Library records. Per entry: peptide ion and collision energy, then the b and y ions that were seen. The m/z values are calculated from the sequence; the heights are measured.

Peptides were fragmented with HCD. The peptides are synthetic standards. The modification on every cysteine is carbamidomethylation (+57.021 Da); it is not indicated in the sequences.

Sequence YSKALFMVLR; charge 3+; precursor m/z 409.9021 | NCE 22
mz=175.119; i=80; id=y1
mz=194.139; i=60; id=y3(2+)
mz=251.103; i=20; id=b2
mz=259.660; i=150; id=y4(2+)
mz=282.163; i=20; id=b5(2+)
mz=288.203; i=410; id=y2
mz=333.194; i=170; id=y5(2+)
mz=355.697; i=80; id=b6(2+)
mz=379.198; i=20; id=b3
mz=387.271; i=999; id=y3
mz=421.217; i=30; id=b7(2+)
mz=450.235; i=50; id=b4
mz=489.302; i=130; id=y8(2+)
mz=518.312; i=889; id=y4
mz=532.818; i=430; id=y9(2+)
mz=563.319; i=190; id=b5
mz=665.380; i=170; id=y5
mz=710.387; i=340; id=b6
mz=778.464; i=40; id=y6
mz=841.428; i=110; id=b7
mz=849.502; i=100; id=y7

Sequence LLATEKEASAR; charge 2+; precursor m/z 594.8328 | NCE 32
mz=175.119; i=230; id=y1
mz=227.175; i=739; id=b2
mz=246.156; i=50; id=y2
mz=298.213; i=160; id=b3
mz=331.185; i=70; id=y6(2+)
mz=333.188; i=80; id=y3
mz=395.706; i=50; id=y7(2+)
mz=399.260; i=60; id=b4
mz=404.225; i=250; id=y4
mz=446.230; i=360; id=y8(2+)
mz=481.749; i=999; id=y9(2+)
mz=528.303; i=50; id=b5
mz=533.268; i=430; id=y5
mz=538.291; i=529; id=y10(2+)
mz=661.363; i=549; id=y6
mz=790.405; i=380; id=y7
mz=891.453; i=450; id=y8
mz=962.490; i=929; id=y9
mz=1075.574; i=60; id=y10

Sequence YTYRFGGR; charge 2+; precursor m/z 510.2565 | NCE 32
mz=175.119; i=540; id=y1
mz=232.140; i=65; id=y2
mz=265.118; i=606; id=b2
mz=289.162; i=311; id=y3
mz=296.669; i=65; id=y5(2+)
mz=378.201; i=344; id=y6(2+)
mz=428.725; i=229; id=y7(2+)
mz=436.230; i=999; id=y4
mz=584.283; i=246; id=b4
mz=592.331; i=33; id=y5
mz=731.351; i=49; id=b5
mz=755.395; i=49; id=y6
mz=788.373; i=65; id=b6
mz=845.394; i=393; id=b7
mz=856.442; i=33; id=y7

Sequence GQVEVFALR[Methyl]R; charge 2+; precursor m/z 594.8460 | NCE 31
mz=175.119; i=669; id=y1
mz=186.087; i=999; id=b2
mz=285.156; i=320; id=b3
mz=338.716; i=50; id=y5(2+)
mz=388.250; i=460; id=y6(2+)
mz=414.198; i=210; id=b4
mz=452.772; i=130; id=y7(2+)
mz=458.320; i=40; id=y3
mz=502.306; i=330; id=y8(2+)
mz=513.267; i=90; id=b5
mz=529.357; i=50; id=y4
mz=566.335; i=50; id=y9(2+)
mz=676.425; i=210; id=y5
mz=775.494; i=100; id=y6
mz=904.536; i=180; id=y7
mz=1003.605; i=110; id=y8
mz=1014.573; i=310; id=b9

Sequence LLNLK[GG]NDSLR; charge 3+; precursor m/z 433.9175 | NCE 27
mz=175.119; i=110; id=y1
mz=227.175; i=310; id=b2
mz=288.203; i=90; id=y2
mz=302.656; i=10; id=y5(2+)
mz=341.218; i=240; id=b3
mz=348.724; i=20; id=b5(2+)
mz=375.235; i=360; id=y3
mz=423.725; i=220; id=y6(2+)
mz=454.302; i=50; id=b4
mz=480.267; i=480; id=y7(2+)
mz=490.262; i=350; id=y4
mz=537.289; i=370; id=y8(2+)
mz=593.831; i=280; id=y9(2+)
mz=604.305; i=999; id=y5
mz=696.440; i=30; id=b5
mz=846.443; i=400; id=y6
mz=959.527; i=100; id=y7
mz=1073.570; i=20; id=y8

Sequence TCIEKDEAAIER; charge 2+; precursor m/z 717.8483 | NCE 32
mz=175.119; i=200; id=y1
mz=262.086; i=999; id=b2
mz=304.162; i=70; id=y2
mz=375.170; i=230; id=b3
mz=417.246; i=60; id=y3
mz=466.246; i=110; id=y8(2+)
mz=488.283; i=100; id=y4
mz=504.212; i=100; id=b4
mz=530.767; i=60; id=y9(2+)
mz=559.320; i=200; id=y5
mz=587.309; i=190; id=y10(2+)
mz=632.307; i=10; id=b5
mz=667.324; i=290; id=y11(2+)
mz=688.362; i=340; id=y6
mz=747.334; i=80; id=b6
mz=803.389; i=709; id=y7
mz=876.377; i=40; id=b7
mz=931.484; i=629; id=y8
mz=947.414; i=20; id=b8
mz=1018.451; i=40; id=b9
mz=1060.527; i=819; id=y9
mz=1131.535; i=20; id=b10
mz=1173.611; i=509; id=y10